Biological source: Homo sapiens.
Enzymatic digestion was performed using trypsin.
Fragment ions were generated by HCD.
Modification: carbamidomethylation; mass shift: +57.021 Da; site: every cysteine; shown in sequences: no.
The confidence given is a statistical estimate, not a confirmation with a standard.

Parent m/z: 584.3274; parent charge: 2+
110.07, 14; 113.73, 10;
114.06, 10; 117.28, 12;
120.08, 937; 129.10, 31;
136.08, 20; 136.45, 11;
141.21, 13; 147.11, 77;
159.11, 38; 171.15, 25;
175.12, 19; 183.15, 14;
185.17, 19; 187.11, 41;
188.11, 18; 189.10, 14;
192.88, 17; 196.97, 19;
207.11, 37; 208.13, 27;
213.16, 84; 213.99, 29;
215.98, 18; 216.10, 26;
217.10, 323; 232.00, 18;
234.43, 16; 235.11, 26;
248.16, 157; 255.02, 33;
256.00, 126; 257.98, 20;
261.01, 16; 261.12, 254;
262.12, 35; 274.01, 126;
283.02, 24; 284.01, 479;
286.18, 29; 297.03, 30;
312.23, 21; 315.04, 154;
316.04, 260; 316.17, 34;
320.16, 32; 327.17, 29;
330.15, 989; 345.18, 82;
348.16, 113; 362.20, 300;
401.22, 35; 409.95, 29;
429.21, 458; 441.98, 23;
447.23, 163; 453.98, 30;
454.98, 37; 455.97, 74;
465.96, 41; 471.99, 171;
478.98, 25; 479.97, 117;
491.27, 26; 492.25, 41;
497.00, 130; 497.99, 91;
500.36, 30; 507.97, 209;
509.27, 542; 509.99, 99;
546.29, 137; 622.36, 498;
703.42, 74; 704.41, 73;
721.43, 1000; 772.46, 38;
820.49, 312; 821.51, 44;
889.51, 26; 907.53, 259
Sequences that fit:
#1 [Acetyl]-AFSVVLFNTK (prob. 0.99)
Modified residues: acetylation on the N-terminus; Theoretical neutral mass: 1166.6336 Da; Intensity explained: 72%; Backbone bonds with an ion: 9 of 9; From protein: Isopentenyl-diphosphate delta-isomerase 2 (IDI2, Q9BXS1); Protein's organism: Homo sapiens; Neutral mass: 1166.640 Da; Residues whose order the peaks leave open: none
Annotation: b1 = 114.06, F immonium = 120.08, y1-H2O = 129.10, y1 = 147.11, int(SV-CO) = 159.11, int(VL-CO) = 185.17, int(SV) = 187.11, int(NT-CO) = 188.11, int(FS-CO) = 207.11, int(VL) = 213.16, int(NT) = 216.10, int(FS-H2O) = 217.10, int(FS) = 235.11, y2 = 248.16, b2 = 261.12, int(SVV) = 286.18, int(VVL) = 312.23, a3 = 320.16, b3-H2O = 330.15, y3-NH3 = 345.18, b3 = 348.16, y3 = 362.20, b4-H2O = 429.21, b4 = 447.23, y4-H2O = 491.27, y4-NH3 = 492.25, y4 = 509.27, b5 = 546.29, y5 = 622.36, y6-H2O = 703.42, y6-NH3 = 704.41, y6 = 721.43, y7 = 820.49, y8-H2O = 889.51, y8 = 907.53